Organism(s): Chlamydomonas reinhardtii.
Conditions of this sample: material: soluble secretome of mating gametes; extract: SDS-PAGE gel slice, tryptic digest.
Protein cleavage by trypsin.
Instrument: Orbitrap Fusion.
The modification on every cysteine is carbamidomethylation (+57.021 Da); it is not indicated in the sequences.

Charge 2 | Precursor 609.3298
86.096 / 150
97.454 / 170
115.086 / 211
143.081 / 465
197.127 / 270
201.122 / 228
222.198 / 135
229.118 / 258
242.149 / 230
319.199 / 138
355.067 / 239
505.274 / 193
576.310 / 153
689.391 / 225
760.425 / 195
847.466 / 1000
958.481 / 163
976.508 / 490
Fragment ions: 86.096 -> imm. L/I, 115.086 -> a2, 143.081 -> b2, 201.122 -> int VE-28, 229.118 -> int VE, 242.149 -> b3, 319.199 -> y3, 505.274 -> y4, 576.310 -> y5, 689.391 -> y6, 760.425 -> y7, 847.466 -> y8, 958.481 -> y9-18, 976.508 -> y9
Best match: AAVESAIAWATK
ID confidence: very high
Elemental formula: C55H88N14O17
Monoisotopic mass: 1216.6452 Da
Precursor mass error: -0.1 ppm
Explained intensity: 83%
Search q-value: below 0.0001
From protein: Rubisco LSMT substrate-binding domain-containing protein (CHLRE_16g661350v5, A0A2K3CTJ0)
Location: 39-50
Species: Chlamydomonas reinhardtii
Neutral mass: 1216.645 Da
Residues the ladder does not order: A10-K12